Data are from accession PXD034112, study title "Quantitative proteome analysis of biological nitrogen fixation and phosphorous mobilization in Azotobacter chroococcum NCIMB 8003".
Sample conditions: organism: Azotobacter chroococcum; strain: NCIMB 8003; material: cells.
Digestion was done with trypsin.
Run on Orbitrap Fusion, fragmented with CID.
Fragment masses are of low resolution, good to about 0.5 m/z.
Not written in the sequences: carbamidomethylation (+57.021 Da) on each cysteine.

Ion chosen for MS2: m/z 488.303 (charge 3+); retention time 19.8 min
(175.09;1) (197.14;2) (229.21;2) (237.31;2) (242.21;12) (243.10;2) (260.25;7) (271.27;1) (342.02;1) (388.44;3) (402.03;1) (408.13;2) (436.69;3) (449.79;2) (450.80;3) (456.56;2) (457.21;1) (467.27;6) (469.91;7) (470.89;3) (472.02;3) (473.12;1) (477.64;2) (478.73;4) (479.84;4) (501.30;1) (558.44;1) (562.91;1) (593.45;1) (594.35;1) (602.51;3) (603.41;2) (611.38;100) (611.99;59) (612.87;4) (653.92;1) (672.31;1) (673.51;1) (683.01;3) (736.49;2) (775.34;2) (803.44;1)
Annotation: b2 (242.21); y12 3+ (450.80); y11-H2O 2+ (602.51); y11 2+ (611.38)
Assignment: LKPSTSKGVYVKR
Chance of being right: 0.90
PTMs: none
Share of listed intensity explained: 44%
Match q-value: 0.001
Residues whose order the peaks leave open: P3-R13